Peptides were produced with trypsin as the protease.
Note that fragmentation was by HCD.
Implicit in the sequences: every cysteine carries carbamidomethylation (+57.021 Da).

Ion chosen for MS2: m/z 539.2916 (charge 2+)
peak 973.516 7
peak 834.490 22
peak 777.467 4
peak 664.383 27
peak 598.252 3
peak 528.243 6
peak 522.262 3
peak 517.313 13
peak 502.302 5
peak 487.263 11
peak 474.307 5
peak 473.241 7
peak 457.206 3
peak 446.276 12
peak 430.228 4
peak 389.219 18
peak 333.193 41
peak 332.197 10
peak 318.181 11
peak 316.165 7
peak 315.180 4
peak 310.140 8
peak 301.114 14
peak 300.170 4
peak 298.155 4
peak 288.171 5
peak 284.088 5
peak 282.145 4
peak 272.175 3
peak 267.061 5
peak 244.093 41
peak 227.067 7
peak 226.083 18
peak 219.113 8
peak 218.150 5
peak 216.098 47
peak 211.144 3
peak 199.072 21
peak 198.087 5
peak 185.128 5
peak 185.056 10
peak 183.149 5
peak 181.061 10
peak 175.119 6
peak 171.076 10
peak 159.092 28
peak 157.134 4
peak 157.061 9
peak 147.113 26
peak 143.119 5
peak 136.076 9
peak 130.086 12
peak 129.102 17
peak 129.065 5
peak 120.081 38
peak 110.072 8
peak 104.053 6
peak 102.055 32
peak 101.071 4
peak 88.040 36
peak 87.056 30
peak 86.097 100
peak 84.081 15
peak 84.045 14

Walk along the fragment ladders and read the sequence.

Precursor: m/z 539.2916; charge: 2+; neutral mass: 1076.569 Da.

y ions in order from the C-terminus, measured from water plus a proton (19.018):
y1 147.113: +128.095 = K
y2 333.193: +186.080 = W
y3 446.276: +113.083 = L/I
y4 517.313: +71.037 = A
y5 664.383: +147.070 = F
y6 777.467: +113.084 = L/I
y7 834.490: +57.023 = G
Remainder from the last y ion to MH+: 243.09 = possibly D + Q, or E + N, or G + W

b ions: N-terminus first, starting mass one proton (1.007):
b2 244.093: +243.086 = possibly D + Q, or E + N, or G + W
b3 301.114: +57.021 = G

Sequence with mass gaps: <243.086>GLFALWK. L is written for L/I.

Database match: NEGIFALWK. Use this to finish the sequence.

Gap 243.086 -> NE (243.086)
Its calculated mass is 1076.565 Da, and the precursor gives 1076.569.

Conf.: almost certain
Annotated peaks: 84.05 (immonium E-H2O); 84.08 (immonium K-NH3); 86.10 (immonium L/I); 87.06 (a(1)); 102.06 (immonium E); 120.08 (immonium F); 129.10 (y(1)-H2O); 130.09 (y(1)-NH3); 147.11 (y(1)); 157.13 (internal AL-CO); 159.09 (immonium W); 185.13 (internal AL); 216.10 (a(2)); 219.11 (internal FA); 226.08 (b(2)-H2O); 227.07 (b(2)-NH3); 244.09 (b(2)); 272.18 (internal LW-CO); 284.09 (b(3)-NH3); 300.17 (internal LW); 301.11 (b(3)); 315.18 (y(2)-H2O); 316.17 (y(2)-NH3); 318.18 (internal GIF); 332.20 (internal IFA); 333.19 (y(2)); 389.22 (internal GIFA); 446.28 (y(3)); 517.31 (y(4)); 664.38 (y(5)); 777.47 (y(6)); 834.49 (y(7))